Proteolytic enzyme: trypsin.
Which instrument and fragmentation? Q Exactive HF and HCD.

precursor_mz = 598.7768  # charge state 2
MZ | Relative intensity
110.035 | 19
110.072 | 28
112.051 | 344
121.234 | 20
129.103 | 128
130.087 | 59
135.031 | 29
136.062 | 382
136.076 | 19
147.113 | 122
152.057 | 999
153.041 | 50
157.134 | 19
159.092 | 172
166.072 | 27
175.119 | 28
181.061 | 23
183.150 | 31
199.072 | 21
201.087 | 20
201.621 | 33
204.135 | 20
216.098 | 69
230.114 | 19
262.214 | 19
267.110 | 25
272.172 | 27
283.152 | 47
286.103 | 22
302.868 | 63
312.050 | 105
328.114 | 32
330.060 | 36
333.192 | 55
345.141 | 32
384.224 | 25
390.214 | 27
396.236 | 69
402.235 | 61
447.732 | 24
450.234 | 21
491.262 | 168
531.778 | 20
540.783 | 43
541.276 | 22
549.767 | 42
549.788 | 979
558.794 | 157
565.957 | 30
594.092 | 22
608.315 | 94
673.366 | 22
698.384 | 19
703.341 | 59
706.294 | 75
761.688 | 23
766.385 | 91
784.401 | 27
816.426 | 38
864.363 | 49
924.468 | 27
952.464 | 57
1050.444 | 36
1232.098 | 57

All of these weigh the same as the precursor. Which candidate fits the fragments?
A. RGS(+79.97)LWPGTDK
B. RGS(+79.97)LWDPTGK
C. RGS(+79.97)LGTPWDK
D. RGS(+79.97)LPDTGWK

RGS(+79.97)LPDTGWK, labeled D.

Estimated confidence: almost certain
Fragment matches: 129.103: y1-H2O | 130.087: y1-NH3 | 147.113: y1 | 159.092: imm. W | 283.152: b3-H3PO4 | 333.192: y2 | 390.214: y3 | 396.236: b4-H3PO4 | 491.262: y4 | 549.788: p-H3PO4²⁺ | 608.315: b6-H3PO4 | 703.341: y6 | 706.294: b6 | 766.385: b8-H3PO4 | 816.426: y7 | 864.363: b8 | 952.464: b9-H3PO4 | 1050.444: b9